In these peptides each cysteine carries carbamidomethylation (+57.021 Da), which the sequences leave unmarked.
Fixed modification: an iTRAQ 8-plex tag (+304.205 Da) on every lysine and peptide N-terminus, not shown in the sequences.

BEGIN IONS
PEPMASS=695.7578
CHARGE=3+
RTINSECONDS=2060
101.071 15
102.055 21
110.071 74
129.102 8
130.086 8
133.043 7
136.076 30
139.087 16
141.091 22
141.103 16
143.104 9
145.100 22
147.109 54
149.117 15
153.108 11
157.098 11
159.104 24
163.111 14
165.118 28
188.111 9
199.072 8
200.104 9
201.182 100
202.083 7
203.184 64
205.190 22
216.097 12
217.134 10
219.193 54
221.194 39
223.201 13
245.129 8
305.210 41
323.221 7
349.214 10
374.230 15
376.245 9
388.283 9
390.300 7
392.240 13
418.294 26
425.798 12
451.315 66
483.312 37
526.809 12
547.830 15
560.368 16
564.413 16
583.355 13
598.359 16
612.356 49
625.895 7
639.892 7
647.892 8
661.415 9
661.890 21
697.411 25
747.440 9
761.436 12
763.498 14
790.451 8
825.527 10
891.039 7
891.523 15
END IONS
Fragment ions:
* 101.071 = imm Q
* 102.055 = imm E
* 305.210 = whole tag
* 390.300 = a1
* 418.294 = b1
* 425.798 = b2 2+
* 451.315 = y1
* 483.312 = b3 2+
* 547.830 = b4 2+
* 612.356 = b5 2+
* 661.890 = b6 2+
* 697.411 = b7 2+
* 761.436 = b8 2+
* 763.498 = y4
Plausible peptides:
1. LKDEEVAQLK	almost certain, 99%
Modifications: only the fixed ones
Precursor error: -4.5 ppm
Cleavages seen: 9 of 9
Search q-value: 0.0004
Measured neutral mass: 2084.252 Da

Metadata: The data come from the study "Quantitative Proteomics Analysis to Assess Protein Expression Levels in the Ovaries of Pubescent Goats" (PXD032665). The sample material stems from Capra hircus. Recorded for this sample: strain: Anhui white goat; material: ovary; itraq mix: prepubertal and pubertal ovaries. Proteolytic enzyme: trypsin. Source instrument: Q Exactive HF.